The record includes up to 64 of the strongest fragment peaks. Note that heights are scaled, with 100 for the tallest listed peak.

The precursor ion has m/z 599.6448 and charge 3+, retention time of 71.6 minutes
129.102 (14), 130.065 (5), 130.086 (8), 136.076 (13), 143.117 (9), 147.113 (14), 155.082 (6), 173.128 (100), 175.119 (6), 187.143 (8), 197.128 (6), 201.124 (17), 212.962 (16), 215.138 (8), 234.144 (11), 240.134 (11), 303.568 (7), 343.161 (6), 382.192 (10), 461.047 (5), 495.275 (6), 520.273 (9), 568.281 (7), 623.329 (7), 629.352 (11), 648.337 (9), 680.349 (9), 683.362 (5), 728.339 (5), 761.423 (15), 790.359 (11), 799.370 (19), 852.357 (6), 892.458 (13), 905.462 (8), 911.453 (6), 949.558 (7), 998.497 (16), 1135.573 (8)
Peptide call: MLHLQGPQMLQMLEK
Probability: 0.99
Competing matches: none in contention
Intensity explained: 27%
Assigned peaks:
ion	m/z
y1-H2O	129.102
y1-NH3	130.086
y1	147.113
b3	382.192
b4	495.275
y4	520.273
b5	623.329
y5	648.337
b6	680.349
y6	761.423
y7	892.458
b8	905.462

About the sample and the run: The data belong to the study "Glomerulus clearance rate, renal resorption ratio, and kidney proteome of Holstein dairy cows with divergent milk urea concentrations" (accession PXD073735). Species: Bos taurus. Experimental condition: strain: German Holstein; material: kidney cortex and medulla; medium: total mixed ration, 15% crude protein. Digestion of the proteins employed trypsin. Mass spectrometer: Q Exactive HF.